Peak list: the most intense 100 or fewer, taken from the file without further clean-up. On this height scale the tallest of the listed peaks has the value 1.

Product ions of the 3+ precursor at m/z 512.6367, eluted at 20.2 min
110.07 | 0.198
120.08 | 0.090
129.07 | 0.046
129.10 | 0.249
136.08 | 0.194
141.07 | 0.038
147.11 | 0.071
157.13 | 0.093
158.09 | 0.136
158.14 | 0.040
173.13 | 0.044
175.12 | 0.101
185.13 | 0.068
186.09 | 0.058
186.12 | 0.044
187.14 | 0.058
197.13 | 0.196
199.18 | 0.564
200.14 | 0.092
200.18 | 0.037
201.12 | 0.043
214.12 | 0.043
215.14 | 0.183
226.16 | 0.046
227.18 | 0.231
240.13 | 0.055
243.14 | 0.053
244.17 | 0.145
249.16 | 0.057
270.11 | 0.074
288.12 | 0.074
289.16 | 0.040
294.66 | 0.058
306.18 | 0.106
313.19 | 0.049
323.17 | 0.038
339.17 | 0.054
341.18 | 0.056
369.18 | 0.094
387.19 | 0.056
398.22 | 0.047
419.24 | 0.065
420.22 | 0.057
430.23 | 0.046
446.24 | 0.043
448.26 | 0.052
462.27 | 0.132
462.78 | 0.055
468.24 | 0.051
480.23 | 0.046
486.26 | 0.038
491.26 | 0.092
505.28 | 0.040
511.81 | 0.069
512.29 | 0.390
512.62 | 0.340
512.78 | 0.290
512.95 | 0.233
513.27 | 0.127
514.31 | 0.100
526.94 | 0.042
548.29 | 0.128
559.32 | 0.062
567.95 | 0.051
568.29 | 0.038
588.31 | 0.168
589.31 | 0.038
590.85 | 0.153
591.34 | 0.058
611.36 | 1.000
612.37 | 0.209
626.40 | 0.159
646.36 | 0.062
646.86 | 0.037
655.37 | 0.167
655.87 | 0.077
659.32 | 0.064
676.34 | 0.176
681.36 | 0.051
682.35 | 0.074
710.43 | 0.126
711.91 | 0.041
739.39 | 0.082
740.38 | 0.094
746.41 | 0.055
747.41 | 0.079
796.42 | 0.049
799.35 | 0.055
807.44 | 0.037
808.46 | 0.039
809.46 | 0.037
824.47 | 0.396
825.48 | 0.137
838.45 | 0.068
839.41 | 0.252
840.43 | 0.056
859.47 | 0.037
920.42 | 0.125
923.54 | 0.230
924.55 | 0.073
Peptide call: LLEGTVVNVPPKGGR (confidence 0.99)
Mods: none | Chemical formula: C68H118N20O20 | Intensity explained: 41% | Bond coverage: 10 of 14 | Organism: Cellulophaga lytica | Measured neutral mass: 1534.888 Da | Residues whose order the peaks leave open: G4-V6, P11-K12
Peak identities: 175.12 is y1 | 289.16 is y3 | 514.31 is y5 | 611.36 is y6 | 306.18 is y6++ | 710.43 is y7 | 824.47 is y8 | 923.54 is y9 | 462.27 is y9++ | 590.85 is y12++ | 655.37 is y13++ | 711.91 is y14++ | 227.18 is b2 | 158.09 is y1-NH3 | 807.44 is y8-NH3 | 646.36 is y13-H2O++ | 808.46 is b8-H2O | 199.18 is a2 | 270.11 is internal-EGT-H2O | 288.12 is internal-EGT | 313.19 is internal-VVN | 387.19 is internal-EGTV | 200.18 is a2 13C | 462.78 is y9++ 13C | 591.34 is y12++ 13C | 612.37 is y6 13C | 646.86 is y13-H2O++ 13C | 655.87 is y13++ 13C | 809.46 is b8-H2O 13C | 825.48 is y8 13C | 924.55 is y9 13C

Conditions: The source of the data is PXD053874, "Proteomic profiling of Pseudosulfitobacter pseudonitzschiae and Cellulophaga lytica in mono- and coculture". Species in the dataset: Cellulophaga lytica and Pseudosulfitobacter pseudonitzschiae. Sample conditions: material: cells from agar colonies; medium: RMAR agar (1.2% agar). The peptides result from digestion with trypsin. Mass spectrometer: Orbitrap Exploris 480. Fragmentation method: HCD.